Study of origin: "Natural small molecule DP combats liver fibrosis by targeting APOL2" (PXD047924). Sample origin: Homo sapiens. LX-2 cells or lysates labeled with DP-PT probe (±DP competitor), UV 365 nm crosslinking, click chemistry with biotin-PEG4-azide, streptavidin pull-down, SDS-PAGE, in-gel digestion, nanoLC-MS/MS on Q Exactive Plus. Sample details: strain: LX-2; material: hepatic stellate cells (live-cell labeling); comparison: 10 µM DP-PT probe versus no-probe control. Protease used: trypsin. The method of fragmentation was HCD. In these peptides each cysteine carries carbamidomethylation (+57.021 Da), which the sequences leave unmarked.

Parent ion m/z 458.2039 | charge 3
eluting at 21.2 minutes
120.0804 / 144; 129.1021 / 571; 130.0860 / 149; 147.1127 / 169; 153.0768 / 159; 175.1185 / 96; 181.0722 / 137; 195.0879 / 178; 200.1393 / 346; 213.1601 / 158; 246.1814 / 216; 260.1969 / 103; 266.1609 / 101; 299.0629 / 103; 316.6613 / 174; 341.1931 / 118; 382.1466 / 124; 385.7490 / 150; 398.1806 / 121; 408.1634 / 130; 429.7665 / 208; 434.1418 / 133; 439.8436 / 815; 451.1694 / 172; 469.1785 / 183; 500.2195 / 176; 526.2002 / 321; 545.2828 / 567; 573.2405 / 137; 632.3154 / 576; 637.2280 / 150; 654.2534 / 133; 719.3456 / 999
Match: (+43.01)-HGSGSGQSSGFGHK
Confidence: moderate
Measured neutral mass: 1371.590 Da
Assigned peaks:
120.08  immonium F
129.10  y1-18
130.09  y1-17
147.11  y1
153.08  a1
181.07  b1
195.09  int(GH)
266.16  y2-18
316.66  y6(2+)
341.19  y3
382.15  b4
398.18  y13(3+)
451.17  b5-18
469.18  b5
526.20  b6
545.28  y5
632.32  y6
637.23  b7-17
654.25  b7
719.35  y7